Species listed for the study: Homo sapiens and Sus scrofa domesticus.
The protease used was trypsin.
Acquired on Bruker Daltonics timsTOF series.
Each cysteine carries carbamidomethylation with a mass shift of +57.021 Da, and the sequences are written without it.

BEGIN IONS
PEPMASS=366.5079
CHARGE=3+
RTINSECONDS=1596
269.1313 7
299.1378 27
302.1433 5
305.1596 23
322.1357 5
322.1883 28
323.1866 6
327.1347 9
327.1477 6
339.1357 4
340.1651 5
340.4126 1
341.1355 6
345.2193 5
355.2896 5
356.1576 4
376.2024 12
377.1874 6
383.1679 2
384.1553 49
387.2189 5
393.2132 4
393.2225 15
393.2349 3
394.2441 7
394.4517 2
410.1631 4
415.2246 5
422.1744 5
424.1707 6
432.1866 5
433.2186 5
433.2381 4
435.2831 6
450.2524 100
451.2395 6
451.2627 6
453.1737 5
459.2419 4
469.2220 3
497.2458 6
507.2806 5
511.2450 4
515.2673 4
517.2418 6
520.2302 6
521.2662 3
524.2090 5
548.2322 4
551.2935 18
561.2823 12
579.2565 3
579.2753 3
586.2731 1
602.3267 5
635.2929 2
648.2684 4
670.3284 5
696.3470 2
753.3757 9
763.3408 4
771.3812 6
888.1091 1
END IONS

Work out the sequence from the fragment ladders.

The precursor at m/z 366.5079, charge 3+, has a neutral mass of 1096.502 Da.

y series, reading in from the C-terminus, initial value water plus a proton (19.018):
y2 322.1883: +303.1705 = possibly F + R
y3 393.2225: +71.0342 = A
y4 450.2524: +57.0299 = G
y5 551.2935: +101.0411 = T
y7 771.3812: +220.0877 = possibly G + Y
From the final y ion to the whole peptide (MH+): 326.13 = tentatively Y + Y

b ions read from the N-terminal end; the starting point is a proton (1.007):
b2 327.1347: +326.1274 = tentatively Y + Y
b3 384.1553: +57.0206 = G
b5 648.2684: +264.1131 = possibly T + Y

Given the precursor mass, the b ion at 384.1553 and the y ion at 551.2935 break bonds that are 163.07 apart: Y

The steps fix <326.1274>GYTGA<303.1705>, where a mass stands for residues that they leave open.

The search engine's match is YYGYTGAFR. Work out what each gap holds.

YY accounts for the 326.1274 gap (calc. 326.127).
FR accounts for the 303.1705 gap (calc. 303.170).
The peptide's calculated mass is 1096.498 Da.

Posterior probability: 0.99
Marked peaks:
* 299.1378 = a2
* 305.1596 = y2-NH3
* 322.1883 = y2
* 327.1347 = b2
* 356.1576 = a3
* 376.2024 = y3-NH3
* 377.1874 = y7-H2O++
* 384.1553 = b3
* 393.2225 = y3
* 433.2186 = y4-NH3
* 450.2524 = y4
* 551.2935 = y5
* 648.2684 = b5
* 696.3470 = y6-H2O
* 753.3757 = y7-H2O
* 771.3812 = y7